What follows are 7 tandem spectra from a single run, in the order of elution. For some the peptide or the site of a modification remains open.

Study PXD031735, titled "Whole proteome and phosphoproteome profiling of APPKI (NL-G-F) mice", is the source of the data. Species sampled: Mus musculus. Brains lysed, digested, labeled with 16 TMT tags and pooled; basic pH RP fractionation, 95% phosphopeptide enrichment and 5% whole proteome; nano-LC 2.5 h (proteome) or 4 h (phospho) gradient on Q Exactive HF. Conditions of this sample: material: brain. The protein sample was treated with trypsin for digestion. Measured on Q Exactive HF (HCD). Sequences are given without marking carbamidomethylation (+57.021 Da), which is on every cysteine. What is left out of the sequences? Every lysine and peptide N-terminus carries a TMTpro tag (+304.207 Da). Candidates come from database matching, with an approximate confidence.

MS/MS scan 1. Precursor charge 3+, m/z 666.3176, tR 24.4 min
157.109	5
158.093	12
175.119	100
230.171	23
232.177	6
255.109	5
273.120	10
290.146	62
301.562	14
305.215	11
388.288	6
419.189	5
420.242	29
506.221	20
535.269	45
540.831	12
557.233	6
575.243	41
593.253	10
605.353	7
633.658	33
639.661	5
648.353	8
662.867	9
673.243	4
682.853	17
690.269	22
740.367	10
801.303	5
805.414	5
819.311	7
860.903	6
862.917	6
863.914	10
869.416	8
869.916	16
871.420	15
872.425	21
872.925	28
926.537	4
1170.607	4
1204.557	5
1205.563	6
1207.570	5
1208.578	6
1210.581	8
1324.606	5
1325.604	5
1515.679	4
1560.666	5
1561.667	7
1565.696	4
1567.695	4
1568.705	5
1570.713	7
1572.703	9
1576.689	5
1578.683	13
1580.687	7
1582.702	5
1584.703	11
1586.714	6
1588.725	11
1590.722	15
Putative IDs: {"DDLKEDS(+79.97)SEDR": 0.95}
Assigned peaks:
157.109	5	y1-H2O
158.093	12	y1-NH3
175.119	100	y1
230.171	23	unassigned
232.177	6	unassigned
255.109	5	unassigned
273.120	10	y2-NH3
290.146	62	y2
301.562	14	unassigned
305.215	11	cleaved tag
388.288	6	unassigned
419.189	5	y3
420.242	29	b1
506.221	20	y4
535.269	45	b2
540.831	12	b4++
557.233	6	unassigned
575.243	41	y5-H3PO4
593.253	10	unassigned
605.353	7	b5++
633.658	33	precursor-H3PO4+++
639.661	5	unassigned
648.353	8	b3
662.867	9	b6++
673.243	4	unassigned
682.853	17	y9-H3PO4++
690.269	22	y6-H3PO4
740.367	10	y10-H3PO4++
801.303	5	unassigned
805.414	5	b9-H3PO4++
819.311	7	y7-H3PO4
860.903	6	unassigned
862.917	6	unassigned
863.914	10	unassigned
869.416	8	unassigned
869.916	16	unassigned
871.420	15	unassigned
872.425	21	unassigned
872.925	28	unassigned
926.537	4	unassigned
1170.607	4	unassigned
1204.557	5	unassigned
1205.563	6	unassigned
1207.570	5	unassigned
1208.578	6	unassigned
1210.581	8	unassigned
1324.606	5	unassigned
1325.604	5	unassigned
1515.679	4	unassigned
1560.666	5	y10-NH3
1561.667	7	y10-NH3 M+1
1565.696	4	unassigned
1567.695	4	unassigned
1568.705	5	unassigned
1570.713	7	unassigned
1572.703	9	unassigned
1576.689	5	unassigned
1578.683	13	unassigned
1580.687	7	unassigned
1582.702	5	unassigned
1584.703	11	unassigned
1586.714	6	unassigned
1588.725	11	unassigned
1590.722	15	unassigned

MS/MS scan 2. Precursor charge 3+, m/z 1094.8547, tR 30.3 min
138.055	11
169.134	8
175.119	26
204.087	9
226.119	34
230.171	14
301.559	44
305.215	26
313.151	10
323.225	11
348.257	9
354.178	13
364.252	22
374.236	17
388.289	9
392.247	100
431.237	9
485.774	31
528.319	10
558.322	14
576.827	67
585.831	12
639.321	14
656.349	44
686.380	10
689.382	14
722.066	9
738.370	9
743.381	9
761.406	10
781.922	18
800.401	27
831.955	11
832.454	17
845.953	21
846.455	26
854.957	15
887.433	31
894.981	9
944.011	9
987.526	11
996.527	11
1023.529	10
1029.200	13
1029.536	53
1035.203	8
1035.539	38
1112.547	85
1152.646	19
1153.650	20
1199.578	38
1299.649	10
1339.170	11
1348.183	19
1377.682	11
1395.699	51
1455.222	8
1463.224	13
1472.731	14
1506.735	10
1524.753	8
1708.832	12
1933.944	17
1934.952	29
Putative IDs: {"SPS(+79.97)QQRLS(+79.97)PQGQQPVSPQSGSPQQQR with an M+1 precursor": 0.65, "S(+79.97)PSQQRLS(+79.97)PQGQQPVSPQSGSPQQQR with an M+1 precursor": 0.30}
Assigned peaks, assuming the first:
138.055	11	unassigned
169.134	8	unassigned
175.119	26	y1
204.087	9	unassigned
226.119	34	PQ internal
230.171	14	unassigned
301.559	44	unassigned
305.215	26	cleaved tag
313.151	10	SPQ internal
323.225	11	unassigned
348.257	9	unassigned
354.178	13	QQP internal
364.252	22	a1
374.236	17	unassigned
388.289	9	unassigned
392.247	100	b1
431.237	9	y3
485.774	31	b6-H3PO4++
528.319	10	unassigned
558.322	14	b3-H3PO4
576.827	67	unassigned
585.831	12	unassigned
639.321	14	y5-NH3
656.349	44	y5
686.380	10	b4-H3PO4
689.382	14	unassigned
722.066	9	unassigned
738.370	9	b10-H3PO4++
743.381	9	y6
761.406	10	unassigned
781.922	18	unassigned
800.401	27	y7
831.955	11	unassigned
832.454	17	unassigned
845.953	21	unassigned
846.455	26	unassigned
854.957	15	unassigned
887.433	31	y8
894.981	9	unassigned
944.011	9	unassigned
987.526	11	unassigned
996.527	11	unassigned
1023.529	10	unassigned
1029.200	13	unassigned
1029.536	53	unassigned
1035.203	8	unassigned
1035.539	38	unassigned
1112.547	85	y10
1152.646	19	unassigned
1153.650	20	unassigned
1199.578	38	y11
1299.649	10	unassigned
1339.170	11	unassigned
1348.183	19	unassigned
1377.682	11	y13-H2O
1395.699	51	y13
1455.222	8	unassigned
1463.224	13	unassigned
1472.731	14	unassigned
1506.735	10	y14-NH3
1524.753	8	unassigned
1708.832	12	y16
1933.944	17	y18
1934.952	29	y18 M+1

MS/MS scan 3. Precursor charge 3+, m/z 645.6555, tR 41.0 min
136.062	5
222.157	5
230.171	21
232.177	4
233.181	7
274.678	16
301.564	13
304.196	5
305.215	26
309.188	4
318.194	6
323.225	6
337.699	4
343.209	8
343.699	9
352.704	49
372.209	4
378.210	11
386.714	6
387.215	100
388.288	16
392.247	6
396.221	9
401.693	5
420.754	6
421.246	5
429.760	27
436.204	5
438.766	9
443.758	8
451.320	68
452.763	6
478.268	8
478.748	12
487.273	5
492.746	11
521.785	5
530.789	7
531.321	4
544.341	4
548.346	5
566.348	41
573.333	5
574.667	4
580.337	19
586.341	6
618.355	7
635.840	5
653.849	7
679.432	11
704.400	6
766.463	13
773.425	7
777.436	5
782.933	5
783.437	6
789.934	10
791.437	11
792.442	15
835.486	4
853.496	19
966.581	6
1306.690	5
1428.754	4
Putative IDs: no confident match

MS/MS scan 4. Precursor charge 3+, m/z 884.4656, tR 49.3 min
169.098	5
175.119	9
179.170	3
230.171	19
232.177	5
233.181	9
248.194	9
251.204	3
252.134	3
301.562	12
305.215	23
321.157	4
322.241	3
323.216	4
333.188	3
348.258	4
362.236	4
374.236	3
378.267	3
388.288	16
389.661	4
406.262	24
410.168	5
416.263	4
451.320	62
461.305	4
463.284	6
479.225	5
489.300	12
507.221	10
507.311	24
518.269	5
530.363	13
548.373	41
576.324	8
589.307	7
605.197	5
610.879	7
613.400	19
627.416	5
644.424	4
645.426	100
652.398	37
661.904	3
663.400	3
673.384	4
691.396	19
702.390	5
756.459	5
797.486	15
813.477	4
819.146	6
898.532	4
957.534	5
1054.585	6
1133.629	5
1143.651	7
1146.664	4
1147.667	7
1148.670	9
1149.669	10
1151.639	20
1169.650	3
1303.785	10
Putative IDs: {"TTPSPKT(+79.97)PPGS(+79.97)GEPPK with an M+1 precursor": 0.99}
Assigned peaks:
169.098	5	unassigned
175.119	9	unassigned
179.170	3	unassigned
230.171	19	unassigned
232.177	5	unassigned
233.181	9	unassigned
248.194	9	unassigned
251.204	3	unassigned
252.134	3	PPG internal
301.562	12	unassigned
305.215	23	cleaved tag
321.157	4	unassigned
322.241	3	unassigned
323.216	4	y3++
333.188	3	unassigned
348.258	4	unassigned
362.236	4	unassigned
374.236	3	unassigned
378.267	3	a1
388.288	16	unassigned
389.661	4	unassigned
406.262	24	b1
410.168	5	unassigned
416.263	4	unassigned
451.320	62	y1
461.305	4	unassigned
463.284	6	unassigned
479.225	5	unassigned
489.300	12	b2-H2O
507.221	10	unassigned
507.311	24	b2
518.269	5	unassigned
530.363	13	y2-H2O
548.373	41	y2
576.324	8	y9-H3PO4++
589.307	7	unassigned
605.197	5	PPGS(+79.97)GE internal
610.879	7	b6++
613.400	19	unassigned
627.416	5	y3-H2O
644.424	4	unassigned
645.426	100	y3
652.398	37	b7-H3PO4++
661.904	3	unassigned
663.400	3	a4
673.384	4	b4-H2O
691.396	19	b4
702.390	5	unassigned
756.459	5	y4-H2O
797.486	15	unassigned
813.477	4	y5-H2O
819.146	6	unassigned
898.532	4	unassigned
957.534	5	y7-H3PO4
1054.585	6	y8-H3PO4
1133.629	5	unassigned
1143.651	7	unassigned
1146.664	4	unassigned
1147.667	7	unassigned
1148.670	9	unassigned
1149.669	10	unassigned
1151.639	20	y9-H3PO4
1169.650	3	unassigned
1303.785	10	b7-H3PO4

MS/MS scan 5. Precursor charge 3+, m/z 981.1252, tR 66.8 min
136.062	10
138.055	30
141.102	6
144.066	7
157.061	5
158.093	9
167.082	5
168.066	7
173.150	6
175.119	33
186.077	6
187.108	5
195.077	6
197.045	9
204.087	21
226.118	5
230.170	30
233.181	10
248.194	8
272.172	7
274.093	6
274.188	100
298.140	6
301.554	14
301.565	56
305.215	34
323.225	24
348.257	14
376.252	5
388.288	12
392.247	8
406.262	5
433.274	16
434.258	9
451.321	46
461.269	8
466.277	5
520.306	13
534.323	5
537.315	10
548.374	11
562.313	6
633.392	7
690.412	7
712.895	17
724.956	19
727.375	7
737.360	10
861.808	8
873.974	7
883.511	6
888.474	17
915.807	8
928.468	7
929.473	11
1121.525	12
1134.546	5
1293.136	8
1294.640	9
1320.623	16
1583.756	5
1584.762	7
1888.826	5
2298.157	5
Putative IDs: {"QSLGES(+79.97)PRTLS(+79.97)PTPSAEGYQDVR with an M+2 precursor": 0.50, "QSLGES(+79.97)PRTLSPT(+79.97)PSAEGYQDVR with an M+2 precursor": 0.35, "something unlisted": 0.15}
Assigned peaks, assuming the first:
136.062	10	unassigned
138.055	30	unassigned
141.102	6	unassigned
144.066	7	unassigned
157.061	5	unassigned
158.093	9	y1-NH3
167.082	5	unassigned
168.066	7	unassigned
173.150	6	unassigned
175.119	33	y1
186.077	6	unassigned
187.108	5	unassigned
195.077	6	unassigned
197.045	9	unassigned
204.087	21	unassigned
226.118	5	unassigned
230.170	30	unassigned
233.181	10	unassigned
248.194	8	unassigned
272.172	7	unassigned
274.093	6	unassigned
274.188	100	y2
298.140	6	unassigned
301.554	14	unassigned
301.565	56	unassigned
305.215	34	cleaved tag
323.225	24	unassigned
348.257	14	unassigned
376.252	5	unassigned
388.288	12	unassigned
392.247	8	unassigned
406.262	5	unassigned
433.274	16	b1
434.258	9	unassigned
451.321	46	unassigned
461.269	8	unassigned
466.277	5	unassigned
520.306	13	b2
534.323	5	unassigned
537.315	10	unassigned
548.374	11	unassigned
562.313	6	unassigned
633.392	7	b3
690.412	7	b4
712.895	17	unassigned
724.956	19	unassigned
727.375	7	b10++
737.360	10	y6
861.808	8	unassigned
873.974	7	unassigned
883.511	6	unassigned
888.474	17	b6-H3PO4
915.807	8	unassigned
928.468	7	y17-H3PO4++
929.473	11	unassigned
1121.525	12	y10
1134.546	5	unassigned
1293.136	8	unassigned
1294.640	9	unassigned
1320.623	16	unassigned
1583.756	5	unassigned
1584.762	7	unassigned
1888.826	5	unassigned
2298.157	5	unassigned

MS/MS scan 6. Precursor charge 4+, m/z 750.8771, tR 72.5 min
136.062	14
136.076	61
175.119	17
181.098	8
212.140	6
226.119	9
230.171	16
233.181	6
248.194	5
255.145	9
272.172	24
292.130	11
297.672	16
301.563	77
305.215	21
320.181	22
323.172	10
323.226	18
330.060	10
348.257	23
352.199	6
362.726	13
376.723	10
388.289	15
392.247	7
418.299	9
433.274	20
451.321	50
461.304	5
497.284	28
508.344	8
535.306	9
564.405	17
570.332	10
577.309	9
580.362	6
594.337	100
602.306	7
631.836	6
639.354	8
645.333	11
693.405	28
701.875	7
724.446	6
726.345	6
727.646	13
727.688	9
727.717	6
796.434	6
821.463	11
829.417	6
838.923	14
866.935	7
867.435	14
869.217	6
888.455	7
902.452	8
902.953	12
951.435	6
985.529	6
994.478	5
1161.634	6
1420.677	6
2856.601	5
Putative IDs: {"QHS(+79.97)LPSSEHLGTDGALYQVPPQPR with an M+2 precursor": 0.99}
Assigned peaks:
136.062	14	unassigned
136.076	61	Y immonium
175.119	17	y1
181.098	8	unassigned
212.140	6	unassigned
226.119	9	PQ internal
230.171	16	unassigned
233.181	6	unassigned
248.194	5	unassigned
255.145	9	y2-NH3
272.172	24	y2
292.130	11	YQ internal
297.672	16	y5++
301.563	77	unassigned
305.215	21	cleaved tag
320.181	22	b3-H3PO4++
323.172	10	PPQ internal
323.226	18	unassigned
330.060	10	unassigned
348.257	23	unassigned
352.199	6	unassigned
362.726	13	unassigned
376.723	10	b4-H3PO4++
388.289	15	unassigned
392.247	7	unassigned
418.299	9	unassigned
433.274	20	b1
451.321	50	unassigned
461.304	5	unassigned
497.284	28	y4
508.344	8	unassigned
535.306	9	unassigned
564.405	17	unassigned
570.332	10	b2
577.309	9	y5-NH3
580.362	6	unassigned
594.337	100	y5
602.306	7	unassigned
631.836	6	unassigned
639.354	8	b3-H3PO4
645.333	11	b9-H3PO4++
693.405	28	y6
701.875	7	b10-H3PO4++
724.446	6	unassigned
726.345	6	unassigned
727.646	13	unassigned
727.688	9	unassigned
727.717	6	unassigned
796.434	6	unassigned
821.463	11	y7
829.417	6	unassigned
838.923	14	unassigned
866.935	7	b14-H3PO4++
867.435	14	b14-H3PO4++ M+1
869.217	6	unassigned
888.455	7	unassigned
902.452	8	b15-H3PO4++
902.953	12	b15-H3PO4++ M+1
951.435	6	b15++
985.529	6	unassigned
994.478	5	unassigned
1161.634	6	unassigned
1420.677	6	unassigned
2856.601	5	unassigned

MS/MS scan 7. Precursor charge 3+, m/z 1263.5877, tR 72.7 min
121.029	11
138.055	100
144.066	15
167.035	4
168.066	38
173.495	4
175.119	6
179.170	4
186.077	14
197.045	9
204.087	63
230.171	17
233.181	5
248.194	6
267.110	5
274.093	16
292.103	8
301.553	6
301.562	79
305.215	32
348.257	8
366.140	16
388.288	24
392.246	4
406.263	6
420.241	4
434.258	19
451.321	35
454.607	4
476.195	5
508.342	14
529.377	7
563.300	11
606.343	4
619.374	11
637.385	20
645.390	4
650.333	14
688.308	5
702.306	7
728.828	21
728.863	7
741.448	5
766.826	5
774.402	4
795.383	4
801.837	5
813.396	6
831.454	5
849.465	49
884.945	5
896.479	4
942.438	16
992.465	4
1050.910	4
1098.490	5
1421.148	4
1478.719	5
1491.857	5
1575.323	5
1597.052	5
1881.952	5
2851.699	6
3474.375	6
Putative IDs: {"EESYES(+79.97)SGEHES(+79.97)LTM(+15.99)ESLKPDEGK with an M+2 precursor": 0.25, "EESYESS(+79.97)GEHES(+79.97)LTM(+15.99)ESLKPDEGK with an M+2 precursor": 0.20, "EESYES(+79.97)SGEHESLT(+79.97)M(+15.99)ESLKPDEGK with an M+2 precursor": 0.15, "EESYESS(+79.97)GEHESLT(+79.97)M(+15.99)ESLKPDEGK with an M+2 precursor": 0.10, "something unlisted": 0.30}
Assigned peaks, assuming the first:
121.029	11	unassigned
138.055	100	unassigned
144.066	15	unassigned
167.035	4	unassigned
168.066	38	unassigned
173.495	4	unassigned
175.119	6	unassigned
179.170	4	unassigned
186.077	14	unassigned
197.045	9	unassigned
204.087	63	unassigned
230.171	17	unassigned
233.181	5	unassigned
248.194	6	unassigned
267.110	5	unassigned
274.093	16	unassigned
292.103	8	unassigned
301.553	6	unassigned
301.562	79	unassigned
305.215	32	cleaved tag
348.257	8	unassigned
366.140	16	unassigned
388.288	24	unassigned
392.246	4	unassigned
406.263	6	a1
420.241	4	unassigned
434.258	19	b1
451.321	35	y1
454.607	4	unassigned
476.195	5	unassigned
508.342	14	y2
529.377	7	unassigned
563.300	11	b2
606.343	4	unassigned
619.374	11	y3-H2O
637.385	20	y3
645.390	4	KPD internal
650.333	14	b3
688.308	5	unassigned
702.306	7	unassigned
728.828	21	unassigned
728.863	7	unassigned
741.448	5	y8++
766.826	5	unassigned
774.402	4	unassigned
795.383	4	b4-H2O
801.837	5	unassigned
813.396	6	b4
831.454	5	y5-H2O
849.465	49	y5
884.945	5	unassigned
896.479	4	unassigned
942.438	16	b5
992.465	4	unassigned
1050.910	4	unassigned
1098.490	5	b7-H3PO4
1421.148	4	unassigned
1478.719	5	unassigned
1491.857	5	unassigned
1575.323	5	unassigned
1597.052	5	unassigned
1881.952	5	unassigned
2851.699	6	unassigned
3474.375	6	unassigned